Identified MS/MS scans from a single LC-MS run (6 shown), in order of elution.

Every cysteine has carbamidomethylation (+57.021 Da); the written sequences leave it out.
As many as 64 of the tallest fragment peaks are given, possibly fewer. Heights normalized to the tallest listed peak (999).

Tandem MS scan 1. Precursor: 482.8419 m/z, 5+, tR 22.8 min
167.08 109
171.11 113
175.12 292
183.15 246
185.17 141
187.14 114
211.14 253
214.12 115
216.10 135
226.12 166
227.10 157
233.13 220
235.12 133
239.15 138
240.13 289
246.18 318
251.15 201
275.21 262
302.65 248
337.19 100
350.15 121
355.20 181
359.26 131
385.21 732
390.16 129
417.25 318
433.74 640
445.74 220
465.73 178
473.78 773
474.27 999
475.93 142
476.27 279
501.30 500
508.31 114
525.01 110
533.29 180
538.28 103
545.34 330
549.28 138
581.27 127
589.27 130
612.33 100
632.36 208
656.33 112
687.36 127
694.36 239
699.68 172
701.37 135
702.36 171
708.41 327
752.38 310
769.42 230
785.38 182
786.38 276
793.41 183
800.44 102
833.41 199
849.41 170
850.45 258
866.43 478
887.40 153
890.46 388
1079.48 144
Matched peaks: y2 (275.21) | y4 (501.30) | y4 2+ (251.15) | y6 (793.41) | y7 (890.46) | y7 2+ (445.74) | y14 2+ (887.40) | y17 3+ (699.68) | b3 (216.10) | y5-H2O (612.33)
Peptide matches:
1. AGSPPLIHEQDMDKPYEPEKK via the M+1 peak: highly likely
Modified residues: none

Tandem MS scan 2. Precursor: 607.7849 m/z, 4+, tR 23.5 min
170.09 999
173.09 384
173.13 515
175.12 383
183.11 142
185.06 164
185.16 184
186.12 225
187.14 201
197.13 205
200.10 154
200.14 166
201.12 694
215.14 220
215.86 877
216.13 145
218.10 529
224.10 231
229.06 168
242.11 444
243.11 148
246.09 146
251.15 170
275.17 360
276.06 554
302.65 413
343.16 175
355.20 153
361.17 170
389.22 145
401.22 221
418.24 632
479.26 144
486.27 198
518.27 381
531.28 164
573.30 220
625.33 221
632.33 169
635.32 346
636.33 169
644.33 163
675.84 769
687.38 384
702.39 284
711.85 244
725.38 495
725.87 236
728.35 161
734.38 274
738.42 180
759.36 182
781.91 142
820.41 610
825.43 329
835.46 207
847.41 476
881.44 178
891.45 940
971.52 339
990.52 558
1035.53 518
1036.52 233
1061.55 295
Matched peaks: y2 (275.17) | y3 (389.22) | y5 (635.32) | y6 (734.38) | y7 (881.44) | y9 (1035.53) | y9 2+ (518.27) | y13 2+ (711.85) | y18 3+ (636.33) | b2 (246.09) | y9-CH4SO 2+ (486.27) | b2-NH3 (229.06) | a2 (218.10)
Peptide matches:
1. NMCDIDAGKGDSKPGFVVM(ox)NQK via the M+1 peak: highly likely
Modified residues: oxidation on M19

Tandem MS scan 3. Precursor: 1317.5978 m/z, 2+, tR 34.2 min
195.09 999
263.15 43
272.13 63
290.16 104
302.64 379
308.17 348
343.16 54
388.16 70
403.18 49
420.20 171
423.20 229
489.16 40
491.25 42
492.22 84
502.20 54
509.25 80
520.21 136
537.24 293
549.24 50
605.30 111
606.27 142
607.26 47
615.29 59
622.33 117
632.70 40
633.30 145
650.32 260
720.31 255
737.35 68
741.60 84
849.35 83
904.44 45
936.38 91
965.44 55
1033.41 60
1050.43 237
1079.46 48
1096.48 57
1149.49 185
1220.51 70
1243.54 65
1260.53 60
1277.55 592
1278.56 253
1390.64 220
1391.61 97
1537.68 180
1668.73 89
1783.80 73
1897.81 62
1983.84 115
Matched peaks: y3 (420.20) | y4 (549.24) | y5 (606.27) | y6 (720.31) | y7 (849.35) | y8 (936.38) | y9 (1050.43) | y10 (1149.49) | y11 (1220.51) | y12 (1277.55) | y13 (1390.64) | y14 (1537.68) | y15 (1668.73) | y18 (1983.84) | b2 (195.09) | b3 (308.17) | b4 (423.20) | b5 (537.24) | b6 (650.32) | b7 (737.35) | b9 (965.44) | b10 (1096.48) | b11 (1243.54) | y2-NH3 (272.13) | y3-NH3 (403.18) | y9-NH3 (1033.41) | y12-NH3 (1260.53) | b3-H2O (290.16) | b5-NH3 (520.21) | b6-NH3 (633.30) | b10-NH3 (1079.46) | a5 (509.25) | a6 (622.33) | LDN internal (343.16)
Peptide matches:
1. GHLDNISNNMFIGAVNSENGEMNR via the M+1 peak: almost certain
Modified residues: none

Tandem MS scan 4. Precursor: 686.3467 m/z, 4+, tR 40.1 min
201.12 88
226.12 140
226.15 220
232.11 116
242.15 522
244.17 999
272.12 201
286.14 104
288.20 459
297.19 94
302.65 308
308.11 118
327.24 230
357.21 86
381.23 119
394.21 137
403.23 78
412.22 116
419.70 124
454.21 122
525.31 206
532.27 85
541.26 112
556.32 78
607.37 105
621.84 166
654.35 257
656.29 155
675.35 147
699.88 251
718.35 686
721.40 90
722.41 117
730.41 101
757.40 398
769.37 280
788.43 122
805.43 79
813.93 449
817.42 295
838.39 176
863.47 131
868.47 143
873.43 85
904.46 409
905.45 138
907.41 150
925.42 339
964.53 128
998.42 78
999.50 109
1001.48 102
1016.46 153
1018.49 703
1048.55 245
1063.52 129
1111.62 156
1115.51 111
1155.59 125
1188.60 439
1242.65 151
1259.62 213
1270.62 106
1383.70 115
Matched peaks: y2 (244.17) | y3 (381.23) | y6 (722.41) | y9 (1111.62) | y9 2+ (556.32) | y10 (1242.65) | y10 2+ (621.84) | y12 2+ (699.88) | y13 2+ (757.40) | y14 2+ (813.93) | y15 2+ (863.47) | b5 (412.22) | b6 (525.31) | b7 (654.35) | b8 (769.37) | b11 (1115.51) | y2-H2O (226.15) | y14-NH3 2+ (805.43) | b5-H2O (394.21) | b9-H2O (838.39) | b10-H2O (998.42) | b19-H2O 2+ (1001.48) | DGV internal (272.12) | LDG internal (286.14) | KDI internal (357.21) | PGGSIE internal (541.26)
Peptide matches:
1. IPGGSIEDSCVLDGVMFNKDILHPK via the M+1 peak: almost certain
Modified residues: only the fixed ones

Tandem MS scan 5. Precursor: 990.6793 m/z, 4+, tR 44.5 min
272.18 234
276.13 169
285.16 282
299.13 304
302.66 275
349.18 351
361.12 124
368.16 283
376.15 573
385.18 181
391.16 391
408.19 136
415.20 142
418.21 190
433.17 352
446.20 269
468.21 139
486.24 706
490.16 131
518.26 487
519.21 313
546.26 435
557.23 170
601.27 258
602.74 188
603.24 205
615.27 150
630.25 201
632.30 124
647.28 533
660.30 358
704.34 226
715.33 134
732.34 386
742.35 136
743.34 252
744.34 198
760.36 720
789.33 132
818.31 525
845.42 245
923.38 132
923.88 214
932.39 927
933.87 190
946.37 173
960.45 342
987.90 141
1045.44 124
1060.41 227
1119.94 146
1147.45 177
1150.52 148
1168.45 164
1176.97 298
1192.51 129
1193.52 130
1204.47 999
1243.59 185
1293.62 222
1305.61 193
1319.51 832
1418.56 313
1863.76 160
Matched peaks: y3 (349.18) | y4 (486.24) | y5 (601.27) | y7 (818.31) | y8 (946.37) | y9 (1060.41) | y10 (1147.45) | y11 (1204.47) | y11 2+ (602.74) | y12 (1319.51) | y13 (1418.56) | y17 (1863.76) | y17 2+ (932.39) | y21 2+ (1176.97) | b3 (391.16) | b4 (519.21) | b5 (647.28) | b6 (760.36) | b10 (1192.51) | b11 (1305.61) | y17-H2O 2+ (923.38) | y17-NH3 2+ (923.88) | y18-H2O 2+ (987.90) | y21-NH3 2+ (1168.45) | b5-NH3 (630.25) | b6-H2O (742.35) | b6-NH3 (743.34) | FQ internal (276.13) | PSN internal (299.13) | DMN internal (361.12) | PYD internal (376.15) | QQQ internal (385.18) | WID internal (415.20) | PYDG internal (433.17) | PSNF internal (446.20) | DMNE internal (490.16) | PYDGL internal (546.26) | PSNFVD internal (660.30) | PYDGLW internal (732.34) | y11 2+ M+1 (603.24) | b10 M+1 (1193.52)
Peptide matches:
1. DFQQQLPYDGLWIDMNEPSNFVDGSNQGCDHSSR via the M+3 peak: highly likely
Modified residues: only the fixed ones

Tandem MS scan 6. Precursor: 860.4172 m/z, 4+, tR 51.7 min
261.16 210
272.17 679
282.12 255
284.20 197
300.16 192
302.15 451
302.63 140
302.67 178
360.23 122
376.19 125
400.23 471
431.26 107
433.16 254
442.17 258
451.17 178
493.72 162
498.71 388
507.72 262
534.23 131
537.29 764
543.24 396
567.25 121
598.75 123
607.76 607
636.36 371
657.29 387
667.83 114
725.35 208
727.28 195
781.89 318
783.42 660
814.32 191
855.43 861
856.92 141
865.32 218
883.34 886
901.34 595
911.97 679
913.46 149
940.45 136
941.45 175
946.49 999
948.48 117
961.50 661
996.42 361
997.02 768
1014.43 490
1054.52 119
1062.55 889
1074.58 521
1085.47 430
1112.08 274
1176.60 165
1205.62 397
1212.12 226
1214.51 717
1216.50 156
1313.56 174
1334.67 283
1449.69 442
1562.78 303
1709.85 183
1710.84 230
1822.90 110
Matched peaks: y2 (272.17) | y3 (400.23) | y4 (537.29) | y5 (636.36) | y6 (783.42) | y7 (946.49) | y8 (1074.58) | y9 (1205.62) | y10 (1334.67) | y10 2+ (667.83) | y11 (1449.69) | y11 2+ (725.35) | y12 (1562.78) | y12 2+ (781.89) | y13 (1709.85) | y13 2+ (855.43) | y14 2+ (911.97) | y15 2+ (961.50) | y16 2+ (997.02) | y17 2+ (1062.55) | y18 2+ (1112.08) | y19 2+ (1176.60) | y20 2+ (1212.12) | b3 (282.12) | b6 (567.25) | b7 (727.28) | b8 (814.32) | b9 (901.34) | b9 2+ (451.17) | b10 (1014.43) | b10 2+ (507.72) | b11 (1085.47) | b11 2+ (543.24) | b12 (1214.51) | b12 2+ (607.76) | b13 2+ (657.29) | b9-H2O (883.34) | b9-H2O 2+ (442.17) | b10-H2O (996.42) | b10-H2O 2+ (498.71) | b11-H2O 2+ (534.23) | b12-H2O 2+ (598.75) | LF internal (261.16) | AVL internal (284.20) | AEV internal (300.16) | VMA internal (302.15) | VLF internal (360.23) | FLD internal (376.19) | AVLF internal (431.26) | y13 M+1 (1710.84)
Peptide matches:
1. SGHPTSCSSIAEVMAVLFLDEMKYFVHQPR via the M+2 peak: almost certain
Modified residues: only the fixed ones

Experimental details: The origin of the sample is Echinococcus multilocularis. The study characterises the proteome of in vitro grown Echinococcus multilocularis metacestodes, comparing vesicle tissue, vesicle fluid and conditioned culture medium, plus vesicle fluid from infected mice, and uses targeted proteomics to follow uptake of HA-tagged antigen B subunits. Conditions of this sample: material: metacestode vesicle tissue; method: nanoLC C18, Q Exactive, data-dependent label-free. The digesting enzyme was trypsin. The fragments were produced by HCD.